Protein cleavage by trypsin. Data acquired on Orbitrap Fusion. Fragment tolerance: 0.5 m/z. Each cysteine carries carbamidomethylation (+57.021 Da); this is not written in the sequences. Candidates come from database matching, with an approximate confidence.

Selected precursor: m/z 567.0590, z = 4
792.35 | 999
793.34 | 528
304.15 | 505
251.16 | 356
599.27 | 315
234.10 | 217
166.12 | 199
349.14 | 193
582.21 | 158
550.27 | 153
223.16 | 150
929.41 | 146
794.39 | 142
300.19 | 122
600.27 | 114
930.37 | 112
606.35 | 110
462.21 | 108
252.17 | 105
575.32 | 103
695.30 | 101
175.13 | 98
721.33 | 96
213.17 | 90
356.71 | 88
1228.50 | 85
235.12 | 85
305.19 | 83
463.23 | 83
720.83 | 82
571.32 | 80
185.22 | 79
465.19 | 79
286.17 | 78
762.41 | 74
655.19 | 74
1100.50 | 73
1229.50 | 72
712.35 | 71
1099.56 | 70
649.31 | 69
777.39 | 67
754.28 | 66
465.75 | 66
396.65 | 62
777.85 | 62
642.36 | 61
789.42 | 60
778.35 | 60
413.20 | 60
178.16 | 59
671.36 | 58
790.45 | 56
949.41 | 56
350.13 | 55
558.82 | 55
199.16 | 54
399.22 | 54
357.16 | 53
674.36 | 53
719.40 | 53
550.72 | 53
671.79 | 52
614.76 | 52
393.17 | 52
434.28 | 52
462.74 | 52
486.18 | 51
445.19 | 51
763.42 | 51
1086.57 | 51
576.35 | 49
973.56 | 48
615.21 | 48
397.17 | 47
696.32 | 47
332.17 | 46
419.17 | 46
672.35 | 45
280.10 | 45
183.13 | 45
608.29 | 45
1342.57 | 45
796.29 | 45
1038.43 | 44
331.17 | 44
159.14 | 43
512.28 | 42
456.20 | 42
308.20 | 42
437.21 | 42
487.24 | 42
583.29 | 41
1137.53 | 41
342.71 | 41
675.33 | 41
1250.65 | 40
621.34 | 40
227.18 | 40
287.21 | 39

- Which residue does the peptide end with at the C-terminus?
  R, arginine.

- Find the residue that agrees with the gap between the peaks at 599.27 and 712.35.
  Taking the difference yields 113.08, in agreement with leucine or isoleucine (L/I), residue mass 113.08.

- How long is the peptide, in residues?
  19 amino acid residues.

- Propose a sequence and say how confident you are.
  IHPNHIIVIEGLHPLYDER
Estimated probability: 99%

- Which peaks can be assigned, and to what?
  y1 at 175.13, y2 at 304.15, y3 at 419.17, y4 at 582.21, y5 at 695.30, y6 at 792.35, y7 at 929.41, y9 at 1099.56, y9++ at 550.27, y10 at 1228.50, y10++ at 614.76, y11++ at 671.36, y12++ at 721.33, b2 at 251.16, b4 at 462.21, b5 at 599.27, b5++ at 300.19, b6 at 712.35, b6++ at 356.71, y2-H2O at 286.17, b2-NH3 at 234.10, b4-NH3 at 445.19, a2 at 223.16, a5 at 571.32, b10-NH3++ or b10-H2O++ at 575.32, y4 M+1 at 583.29, b5 M+1 at 600.27, y5 M+1 at 696.32, y6 M+1 at 793.34, y10 M+1 at 1229.50

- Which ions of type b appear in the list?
  b2, b4, b5 and b6.

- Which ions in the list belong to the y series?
  y1, y2, y3, y4, y5, y6, y7, y9, y10, y11 and y12.